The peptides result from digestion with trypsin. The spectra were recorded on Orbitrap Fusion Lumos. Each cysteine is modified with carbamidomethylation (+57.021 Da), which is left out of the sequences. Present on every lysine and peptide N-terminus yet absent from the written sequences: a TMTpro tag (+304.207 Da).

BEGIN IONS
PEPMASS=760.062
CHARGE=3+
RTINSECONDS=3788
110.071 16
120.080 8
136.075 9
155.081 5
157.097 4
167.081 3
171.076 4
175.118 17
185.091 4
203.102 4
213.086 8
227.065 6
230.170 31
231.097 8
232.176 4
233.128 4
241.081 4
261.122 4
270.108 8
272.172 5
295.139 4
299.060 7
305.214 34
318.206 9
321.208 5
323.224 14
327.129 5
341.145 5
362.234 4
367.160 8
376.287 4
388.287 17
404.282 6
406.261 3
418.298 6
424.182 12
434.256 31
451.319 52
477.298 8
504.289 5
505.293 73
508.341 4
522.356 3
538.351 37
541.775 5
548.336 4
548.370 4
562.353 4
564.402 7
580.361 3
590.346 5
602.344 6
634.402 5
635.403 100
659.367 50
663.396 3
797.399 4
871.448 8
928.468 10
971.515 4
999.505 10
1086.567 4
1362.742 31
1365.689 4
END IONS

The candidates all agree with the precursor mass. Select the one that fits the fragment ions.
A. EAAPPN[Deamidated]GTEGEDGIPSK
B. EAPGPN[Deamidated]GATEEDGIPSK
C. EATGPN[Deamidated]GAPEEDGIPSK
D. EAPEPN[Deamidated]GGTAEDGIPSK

B, which is EAPGPN[Deamidated]GATEEDGIPSK.

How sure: 98%
Peaks accounted for: [(451.319, "y1"), (538.351, "y2"), (635.403, "y3"), (318.206, "y3^2"), (434.256, "b1"), (505.293, "b2"), (602.344, "b3"), (659.367, "b4"), (871.448, "b6"), (928.468, "b7"), (999.505, "b8"), (406.261, "a1"), (477.298, "a2"), (971.515, "a8"), (155.081, "internal-PG"), (157.097, "internal-PS-CO"), (167.081, "internal-PS-H2O"), (185.091, "internal-PS"), (203.102, "internal-TE-CO"), (213.086, "internal-PN[Deamidated]"), (231.097, "internal-TE"), (270.108, "internal-GPN[Deamidated]"), (327.129, "internal-GPN[Deamidated]G"), (341.145, "internal-PN[Deamidated]GA"), (367.160, "internal-PGPN[Deamidated]"), (424.182, "internal-PGPN[Deamidated]G"), (305.214, "cleaved tag")]